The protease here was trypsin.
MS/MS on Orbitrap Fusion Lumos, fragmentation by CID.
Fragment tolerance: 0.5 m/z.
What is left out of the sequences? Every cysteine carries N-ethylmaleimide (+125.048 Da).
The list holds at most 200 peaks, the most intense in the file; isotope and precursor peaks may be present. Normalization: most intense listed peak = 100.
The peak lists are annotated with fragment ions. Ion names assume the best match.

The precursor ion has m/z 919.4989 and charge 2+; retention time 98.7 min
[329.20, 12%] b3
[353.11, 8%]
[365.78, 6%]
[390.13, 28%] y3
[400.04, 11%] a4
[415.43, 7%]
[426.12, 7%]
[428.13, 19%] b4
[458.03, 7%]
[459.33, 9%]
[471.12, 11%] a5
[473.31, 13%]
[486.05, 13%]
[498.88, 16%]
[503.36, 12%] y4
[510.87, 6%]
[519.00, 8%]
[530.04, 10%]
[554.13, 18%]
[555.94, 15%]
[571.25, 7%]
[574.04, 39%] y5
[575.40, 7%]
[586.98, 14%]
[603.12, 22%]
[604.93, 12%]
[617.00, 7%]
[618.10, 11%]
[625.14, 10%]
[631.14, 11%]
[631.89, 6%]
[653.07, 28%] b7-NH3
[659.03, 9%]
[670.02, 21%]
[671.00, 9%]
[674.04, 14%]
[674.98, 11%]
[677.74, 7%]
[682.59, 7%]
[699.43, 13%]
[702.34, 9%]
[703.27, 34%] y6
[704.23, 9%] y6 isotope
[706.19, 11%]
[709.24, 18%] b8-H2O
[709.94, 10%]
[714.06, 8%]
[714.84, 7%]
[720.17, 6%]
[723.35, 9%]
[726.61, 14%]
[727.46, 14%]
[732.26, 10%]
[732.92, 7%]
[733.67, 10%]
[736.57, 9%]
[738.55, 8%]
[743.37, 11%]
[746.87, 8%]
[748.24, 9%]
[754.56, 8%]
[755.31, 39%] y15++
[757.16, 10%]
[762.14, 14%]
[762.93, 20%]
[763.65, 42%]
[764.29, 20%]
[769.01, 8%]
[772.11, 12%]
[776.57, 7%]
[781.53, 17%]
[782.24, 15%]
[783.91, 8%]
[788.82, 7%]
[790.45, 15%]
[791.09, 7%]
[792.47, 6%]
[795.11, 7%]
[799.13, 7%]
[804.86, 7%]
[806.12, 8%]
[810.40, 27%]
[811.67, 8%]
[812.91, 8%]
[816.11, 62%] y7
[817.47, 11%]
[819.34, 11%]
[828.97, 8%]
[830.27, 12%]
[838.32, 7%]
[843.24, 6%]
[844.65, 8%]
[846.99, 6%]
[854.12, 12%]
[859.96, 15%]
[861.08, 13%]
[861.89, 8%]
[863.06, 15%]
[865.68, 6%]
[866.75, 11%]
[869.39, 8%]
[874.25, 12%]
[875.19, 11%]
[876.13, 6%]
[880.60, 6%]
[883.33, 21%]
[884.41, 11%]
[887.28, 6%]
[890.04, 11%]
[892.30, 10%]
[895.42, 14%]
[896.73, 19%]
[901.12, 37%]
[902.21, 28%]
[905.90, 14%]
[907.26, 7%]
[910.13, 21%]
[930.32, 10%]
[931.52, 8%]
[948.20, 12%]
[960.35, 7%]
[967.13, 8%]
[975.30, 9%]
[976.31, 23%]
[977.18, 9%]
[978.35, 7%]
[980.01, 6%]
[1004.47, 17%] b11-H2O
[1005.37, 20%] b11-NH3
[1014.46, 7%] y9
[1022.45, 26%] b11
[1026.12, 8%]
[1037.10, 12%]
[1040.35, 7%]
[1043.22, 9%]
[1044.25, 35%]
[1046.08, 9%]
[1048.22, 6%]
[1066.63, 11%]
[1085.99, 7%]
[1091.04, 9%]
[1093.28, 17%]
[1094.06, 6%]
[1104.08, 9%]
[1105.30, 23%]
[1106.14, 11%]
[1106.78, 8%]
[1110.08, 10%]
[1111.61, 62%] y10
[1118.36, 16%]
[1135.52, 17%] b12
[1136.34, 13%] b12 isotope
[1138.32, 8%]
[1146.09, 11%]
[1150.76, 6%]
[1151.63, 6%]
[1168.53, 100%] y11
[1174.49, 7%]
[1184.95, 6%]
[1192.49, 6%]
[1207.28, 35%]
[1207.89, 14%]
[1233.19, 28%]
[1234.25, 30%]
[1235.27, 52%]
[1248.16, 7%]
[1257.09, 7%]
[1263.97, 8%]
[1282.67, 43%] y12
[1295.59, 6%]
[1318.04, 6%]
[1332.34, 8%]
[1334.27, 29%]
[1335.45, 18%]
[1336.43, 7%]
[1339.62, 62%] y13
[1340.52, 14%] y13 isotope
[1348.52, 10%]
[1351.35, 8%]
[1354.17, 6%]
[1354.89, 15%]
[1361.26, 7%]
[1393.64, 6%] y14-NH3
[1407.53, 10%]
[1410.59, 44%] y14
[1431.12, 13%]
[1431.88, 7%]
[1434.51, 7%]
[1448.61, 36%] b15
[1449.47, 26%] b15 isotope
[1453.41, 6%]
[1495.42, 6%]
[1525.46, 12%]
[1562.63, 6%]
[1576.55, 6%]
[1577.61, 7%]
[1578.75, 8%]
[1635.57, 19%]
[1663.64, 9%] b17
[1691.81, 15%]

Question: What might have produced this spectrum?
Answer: AWAVAGNGPVVIEAITNR
Confidence: very strong